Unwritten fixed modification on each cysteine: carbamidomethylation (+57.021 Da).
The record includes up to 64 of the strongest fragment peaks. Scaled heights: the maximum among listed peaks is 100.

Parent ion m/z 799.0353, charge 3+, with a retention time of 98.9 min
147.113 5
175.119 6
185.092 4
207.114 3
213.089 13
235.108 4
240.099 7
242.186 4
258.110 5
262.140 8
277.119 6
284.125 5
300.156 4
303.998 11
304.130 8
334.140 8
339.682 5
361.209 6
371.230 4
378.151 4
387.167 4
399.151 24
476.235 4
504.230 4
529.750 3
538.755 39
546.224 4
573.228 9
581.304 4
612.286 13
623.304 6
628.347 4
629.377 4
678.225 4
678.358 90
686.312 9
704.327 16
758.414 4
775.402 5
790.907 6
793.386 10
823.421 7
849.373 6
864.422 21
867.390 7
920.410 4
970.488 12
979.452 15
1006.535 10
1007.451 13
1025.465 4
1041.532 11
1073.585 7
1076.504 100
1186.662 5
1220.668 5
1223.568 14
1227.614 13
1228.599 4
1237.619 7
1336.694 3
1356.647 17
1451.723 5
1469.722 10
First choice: EQFEGIYASFFPDADPTAYAR
Est. probability: 0.99
Not ruled out: none in contention
Chemical formula: C111H151N25O35 | Precursor mass error: +1.5 ppm | Bond coverage: 12 of 20 | Source protein: Recoverin a (rcvrna, Q4V8S2) | Protein positions: 47-67 | Residues the ladder does not order: E1-Q2, F3-I6, A8-S9, T17-A20
Fragment annotation:
mz,ion
175.119,y1
185.092,int(PD-CO)
207.114,int(YA-CO)
213.089,int(PD)
235.108,int(YA)
240.099,b2-H2O
258.110,b2
277.119,int(FE)
284.125,int(PDA)
300.156,int(EGI)
334.140,int(FEG)
339.682,y6++
387.167,b3-H2O
399.151,int(PDAD)
529.750,y10-H2O++
538.755,y10++
573.228,b5-H2O
581.304,y5
612.286,y11++
678.358,y6
686.312,b6-H2O
704.327,b6
793.386,y7
849.373,b7-H2O
864.422,y8
867.390,b7
920.410,b8-H2O
979.452,y9
1007.451,b9-H2O
1025.465,b9
1076.504,y10
1223.568,y11
Likely interfering peptide: KLEWAFSLFDVDK (2+), giving y1 147.113, b2 242.186, y2 262.140, y3 361.209, b3 371.230, y4 476.235, y5 623.304, b5 628.347, y7 823.421, y8 970.488, y9 1041.532, y10 1227.614, b10 1237.619, b11 1336.694, y11 1356.647, b12 1451.723

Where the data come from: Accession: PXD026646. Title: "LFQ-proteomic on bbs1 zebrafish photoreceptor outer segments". This one is from Danio rerio. Conditions of this sample: material: photoreceptor outer segments (retina); genotype: bbs1 knockout; time: adult, 5 months; extract: sucrose gradient enriched outer segments. Digestion protease: trypsin. For these measurements the instrument was Q Exactive HF and fragmentation was done by HCD.